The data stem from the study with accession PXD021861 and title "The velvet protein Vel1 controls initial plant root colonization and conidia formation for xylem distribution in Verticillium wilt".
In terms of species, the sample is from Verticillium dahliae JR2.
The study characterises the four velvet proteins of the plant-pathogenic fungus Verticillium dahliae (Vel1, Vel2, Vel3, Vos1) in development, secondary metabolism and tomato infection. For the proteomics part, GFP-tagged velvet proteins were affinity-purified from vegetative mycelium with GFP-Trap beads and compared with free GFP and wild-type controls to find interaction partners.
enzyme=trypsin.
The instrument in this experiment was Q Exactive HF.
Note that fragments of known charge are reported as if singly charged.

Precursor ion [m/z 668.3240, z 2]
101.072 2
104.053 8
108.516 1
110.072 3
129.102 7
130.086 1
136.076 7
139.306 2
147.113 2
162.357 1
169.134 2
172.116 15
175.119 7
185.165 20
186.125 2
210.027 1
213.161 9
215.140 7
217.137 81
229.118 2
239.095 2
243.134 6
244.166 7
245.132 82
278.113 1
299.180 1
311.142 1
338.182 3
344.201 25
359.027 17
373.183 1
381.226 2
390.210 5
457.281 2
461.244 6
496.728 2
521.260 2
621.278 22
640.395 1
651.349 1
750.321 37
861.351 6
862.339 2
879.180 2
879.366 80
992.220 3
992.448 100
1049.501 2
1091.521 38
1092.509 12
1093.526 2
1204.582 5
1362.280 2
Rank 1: MLVIEEC(cam)ANTR (99%)
Modified residues: carbamidomethylation on C7 | Molecular formula: C54H94N16O19S2 | Precursor mass error: +0.9 ppm | Share of listed intensity explained: 83% | Bonds covered: 8 of 10 | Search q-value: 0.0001 | Species: Verticillium dahliae | Precursor neutral mass: 1334.633 Da | Order taken from the database: M1-L2, N9-T10
Interpreted peaks:
101.072 2 ?
104.053 8 immonium M
108.516 1 ?
110.072 3 ?
129.102 7 ?
130.086 1 ?
136.076 7 ?
139.306 2 ?
147.113 2 ?
162.357 1 ?
169.134 2 ?
172.116 15 ?
175.119 7 y1
185.165 20 internal LV-28
186.125 2 ?
210.027 1 ?
213.161 9 internal LV
215.140 7 internal IE-28
217.137 81 a2
229.118 2 ?
239.095 2 ?
243.134 6 internal IE
244.166 7 ?
245.132 82 b2
278.113 1 ?
299.180 1 ?
311.142 1 y5^2
338.182 3 ?
344.201 25 b3
359.027 17 ?
373.183 1 y3-17
381.226 2 ?
390.210 5 y3
457.281 2 b4
461.244 6 y4
496.728 2 y8^2
521.260 2 ?
621.278 22 y5
640.395 1 ?
651.349 1 ?
750.321 37 y6
861.351 6 y7-18
862.339 2 y7-17
879.180 2 ?
879.366 80 y7
992.220 3 ?
992.448 100 y8
1049.501 2 ?
1091.521 38 y9
1092.509 12 ?
1093.526 2 ?
1204.582 5 ?
1362.280 2 ?